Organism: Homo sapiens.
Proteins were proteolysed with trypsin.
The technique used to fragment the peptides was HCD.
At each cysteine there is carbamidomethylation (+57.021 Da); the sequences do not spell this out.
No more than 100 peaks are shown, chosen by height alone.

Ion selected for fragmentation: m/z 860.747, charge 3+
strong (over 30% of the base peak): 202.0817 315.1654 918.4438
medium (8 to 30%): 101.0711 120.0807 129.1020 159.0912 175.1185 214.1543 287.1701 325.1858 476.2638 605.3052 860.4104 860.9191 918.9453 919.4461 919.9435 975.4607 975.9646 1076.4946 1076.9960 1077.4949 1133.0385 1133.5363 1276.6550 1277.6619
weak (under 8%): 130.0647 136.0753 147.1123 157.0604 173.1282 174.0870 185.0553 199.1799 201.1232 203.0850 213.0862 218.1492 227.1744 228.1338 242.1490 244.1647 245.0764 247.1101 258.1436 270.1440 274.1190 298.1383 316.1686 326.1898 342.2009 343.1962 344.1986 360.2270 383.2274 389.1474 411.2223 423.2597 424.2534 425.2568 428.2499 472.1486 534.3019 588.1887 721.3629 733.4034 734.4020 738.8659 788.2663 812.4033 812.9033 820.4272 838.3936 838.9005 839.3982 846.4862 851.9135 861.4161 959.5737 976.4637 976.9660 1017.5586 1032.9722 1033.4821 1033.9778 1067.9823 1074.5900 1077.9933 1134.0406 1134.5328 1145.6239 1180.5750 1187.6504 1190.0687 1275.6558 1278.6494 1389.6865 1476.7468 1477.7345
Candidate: SNILSDNPDFSDEADIIKEGMIR as its M+1 isotope, 0.90
Molecular formula: C109H175N29O41S | Monoisotopic mass: 2578.2221 Da | Explained intensity: 71% | Taxon: Homo sapiens | Measured neutral mass: 2579.219 Da (M+1 peak) | Order not fixed by the main ion series: S1-N2, P8-D9, D12-E13, G20-I22
Assignments: 202.0817 -> b2, 315.1654 -> b3, 918.4438 -> y16++, 918.9453 -> y16++ 13C, 1076.9960 -> y19++ 13C, 1076.4946 -> y19++, 1133.5363 -> y20++ 13C, 1077.4949 -> y19++ 13C2, 919.4461 -> y16++ 13C2, 860.4104 -> p+++, 975.9646 -> y17++ 13C, 975.4607 -> y17++, 476.2638 -> y4, 1133.0385 -> y20++, 175.1185 -> y1, 287.1701 -> a3, 919.9435 -> y16++ 13C3, 120.0807 -> imm F, 605.3052 -> y5, 1032.9722 -> y18++, 185.0553 -> b2-NH3, 1476.7468 -> y13, 1033.4821 -> y18++ 13C, 1134.0406 -> y20++ 13C2, 316.1686 -> b3 13C, 976.4637 -> y17++ 13C2, 846.4862 -> y7, 812.4033 -> y14++, 201.1232 -> LS internal, 428.2499 -> b4, 959.5737 -> y8, 733.4034 -> y6, 1134.5328 -> y20++ 13C3, 812.9033 -> y14++ 13C, 1077.9933 -> y19++ 13C3, 227.1744 -> IL internal, 1033.9778 -> y18++ 13C2, 1389.6865 -> y12, 298.1383 -> b3-NH3, 203.0850 -> b2 13C, 213.0862 -> PD internal, 174.0870 -> a2, 1067.9823 -> y19-NH3++, 734.4020 -> y6 13C, 199.1799 -> IL-CO internal, 342.2009 -> DII internal, 1145.6239 -> y10, 1180.5750 -> y21-H2O++, 228.1338 -> NI internal, 976.9660 -> y17++ 13C3, 173.1282 -> LS-CO internal, 411.2223 -> b4-NH3, 738.8659 -> y13++, 258.1436 -> KE internal, 245.0764 -> DE internal, 1074.5900 -> y9